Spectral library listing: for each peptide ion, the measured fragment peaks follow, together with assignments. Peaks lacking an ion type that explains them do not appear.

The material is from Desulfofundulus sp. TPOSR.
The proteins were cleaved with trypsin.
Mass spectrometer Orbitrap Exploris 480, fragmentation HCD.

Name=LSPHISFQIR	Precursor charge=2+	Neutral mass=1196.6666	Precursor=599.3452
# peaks
m/z 101.07 ab 2 label imm. Q
m/z 110.07 ab 17 label imm. H
m/z 120.08 ab 6 label imm. F
m/z 173.13 ab 7 label a2
m/z 175.12 ab 12 label y1
m/z 201.13 ab 6 label b2
m/z 207.13 ab 9 label internal PH-28
m/z 223.16 ab 5 label internal HI-28
m/z 235.12 ab 49 label internal PH
m/z 251.15 ab 8 label internal HI
m/z 322.15 ab 3 label internal SPH
m/z 338.18 ab 4 label internal HIS
m/z 348.20 ab 6 label internal PHI
m/z 416.26 ab 3 label y3
m/z 417.23 ab 3 label b4-18
m/z 435.24 ab 10 label b4
m/z 441.75 ab 2 label y7-18^2+
m/z 450.76 ab 62 label y7^2+
m/z 490.27 ab 3 label y8-18^2+
m/z 499.28 ab 100 label y8^2+
m/z 542.80 ab 9 label y9^2+
m/z 563.34 ab 9 label y4
m/z 590.34 ab 17 label parent-18^2+
m/z 650.36 ab 74 label y5
m/z 763.45 ab 75 label y6
m/z 900.51 ab 27 label y7
m/z 997.56 ab 18 label y8
Certainty: secure

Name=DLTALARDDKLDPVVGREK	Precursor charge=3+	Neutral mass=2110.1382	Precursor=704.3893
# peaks
m/z 129.10 ab 20 label y1-18
m/z 169.13 ab 7 label internal PV-28
m/z 197.13 ab 7 label internal PV
m/z 201.12 ab 36 label a2
m/z 229.12 ab 16 label b2
m/z 312.16 ab 5 label b3-18
m/z 330.17 ab 9 label b3
m/z 383.19 ab 10 label b4-18
m/z 392.74 ab 44 label y7^2+
m/z 489.28 ab 9 label y4
m/z 550.29 ab 7 label b10^2+
m/z 588.35 ab 20 label y5
m/z 597.83 ab 13 label b11-18^2+
m/z 606.83 ab 11 label b11^2+
m/z 628.35 ab 11 label y11^2+
m/z 655.35 ab 6 label b12-18^2+
m/z 664.35 ab 69 label b12^2+
m/z 666.05 ab 4 label y18^3+
m/z 687.42 ab 12 label y6
m/z 698.39 ab 6 label parent-18^3+
m/z 698.71 ab 12 label parent-17^3+
m/z 784.47 ab 100 label y7
m/z 799.43 ab 7 label y14^2+
m/z 855.98 ab 9 label y15^2+
m/z 856.46 ab 17 label b8
m/z 881.49 ab 5 label y8-18
m/z 891.50 ab 14 label y16^2+
m/z 899.50 ab 20 label y8
m/z 933.50 ab 6 label y17-17^2+
m/z 942.03 ab 13 label y17^2+
m/z 971.48 ab 9 label b9
m/z 1012.58 ab 5 label y9
m/z 1099.57 ab 16 label b10
m/z 1327.68 ab 19 label b12
Certainty: secure